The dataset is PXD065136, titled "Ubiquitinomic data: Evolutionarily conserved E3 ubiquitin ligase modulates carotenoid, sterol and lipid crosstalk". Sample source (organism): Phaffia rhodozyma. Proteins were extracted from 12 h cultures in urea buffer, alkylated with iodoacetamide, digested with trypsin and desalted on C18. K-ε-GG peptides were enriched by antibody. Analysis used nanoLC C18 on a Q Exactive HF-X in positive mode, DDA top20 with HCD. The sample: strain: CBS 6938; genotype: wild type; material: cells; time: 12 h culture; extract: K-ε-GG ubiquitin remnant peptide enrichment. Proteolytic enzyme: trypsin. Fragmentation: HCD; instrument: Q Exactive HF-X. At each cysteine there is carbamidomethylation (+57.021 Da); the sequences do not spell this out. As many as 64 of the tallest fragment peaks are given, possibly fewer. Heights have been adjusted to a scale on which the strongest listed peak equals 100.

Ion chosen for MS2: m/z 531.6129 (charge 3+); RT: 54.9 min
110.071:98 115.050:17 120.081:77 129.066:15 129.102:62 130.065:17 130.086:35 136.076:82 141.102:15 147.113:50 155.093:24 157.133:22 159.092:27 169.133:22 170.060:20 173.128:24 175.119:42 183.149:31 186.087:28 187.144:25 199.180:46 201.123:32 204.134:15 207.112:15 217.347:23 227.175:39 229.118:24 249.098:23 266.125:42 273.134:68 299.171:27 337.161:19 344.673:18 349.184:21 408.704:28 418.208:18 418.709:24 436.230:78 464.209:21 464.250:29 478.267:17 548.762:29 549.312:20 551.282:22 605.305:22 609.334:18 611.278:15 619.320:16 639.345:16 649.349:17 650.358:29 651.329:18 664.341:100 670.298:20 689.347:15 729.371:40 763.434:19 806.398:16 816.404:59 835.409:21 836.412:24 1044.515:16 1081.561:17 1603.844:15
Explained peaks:
y1+	147.113
y4+	478.267
y7+	729.371
y8+	816.404
y8++	408.704
y10+	1044.515
b2+	266.125
b3+	337.161
b4+	436.230
b5+	549.312
b6+	664.341
y1-H2O+	129.102
y1-NH3+	130.086
b2-NH3+	249.098
internal QAV	299.171
H immonium	110.071
Proposed sequence: HQAVIDLSGGHSMLK (confident)
Theoretical neutral mass: 1591.8141 Da
Precursor error: +1.8 ppm
Explained intensity: 37%
From protein: DNA damage-inducible protein 1 (A0A0F7SZ11)
Organism: Phaffia rhodozyma
Observed mass: 1591.817 Da
Order not fixed by the main ion series: H1-Q2, G9-H11, S12-L14